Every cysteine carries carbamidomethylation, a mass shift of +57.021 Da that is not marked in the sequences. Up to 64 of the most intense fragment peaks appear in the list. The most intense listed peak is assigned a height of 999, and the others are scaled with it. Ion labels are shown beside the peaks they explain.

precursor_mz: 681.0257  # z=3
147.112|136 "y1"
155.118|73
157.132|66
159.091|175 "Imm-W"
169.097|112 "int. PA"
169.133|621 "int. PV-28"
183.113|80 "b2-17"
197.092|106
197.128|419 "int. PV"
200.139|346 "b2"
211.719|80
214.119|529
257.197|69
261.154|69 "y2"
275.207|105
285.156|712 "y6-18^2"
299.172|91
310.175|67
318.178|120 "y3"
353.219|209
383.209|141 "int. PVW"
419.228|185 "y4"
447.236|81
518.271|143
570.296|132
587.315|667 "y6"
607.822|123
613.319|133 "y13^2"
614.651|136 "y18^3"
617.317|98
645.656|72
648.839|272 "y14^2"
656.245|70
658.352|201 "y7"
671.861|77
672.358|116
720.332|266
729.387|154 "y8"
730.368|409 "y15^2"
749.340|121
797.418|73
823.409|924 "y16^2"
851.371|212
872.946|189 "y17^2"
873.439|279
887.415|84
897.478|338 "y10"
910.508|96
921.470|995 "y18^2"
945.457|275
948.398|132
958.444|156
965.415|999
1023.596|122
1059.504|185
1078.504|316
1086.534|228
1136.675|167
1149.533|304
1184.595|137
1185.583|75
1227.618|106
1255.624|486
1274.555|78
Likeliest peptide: AKPVWYAGRDPAAAPATGNK
Posterior probability: 0.99
Mods: none | Chemical formula: C92H141N27O26 | Theoretical neutral mass: 2040.0541 Da | Error: +0.6 ppm | Intensity explained: 51% | Bond coverage: 14 of 19 | From protein: 2-oxoglutarate dehydrogenase complex component E1 (Ogdh, Q60597) | Protein's organism: Mus musculus | Neutral mass: 2040.055 Da | Stretches of unproven order: A1-K2, G8-D10, P11-A12, P15-A16
Apparently also in the isolation window: VNAINMSDAHYK, charge 2, m/z 681.83; its peaks: 214.119 b2, 310.175 y2, 447.236 y3, 518.271 y4, 720.332 y6, 851.371 y7, 965.415 y8, 1078.504 y9, 1149.533 y10

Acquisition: The sample is from Mus musculus. The digesting enzyme was trypsin. Run on Q Exactive HF, fragmented with HCD.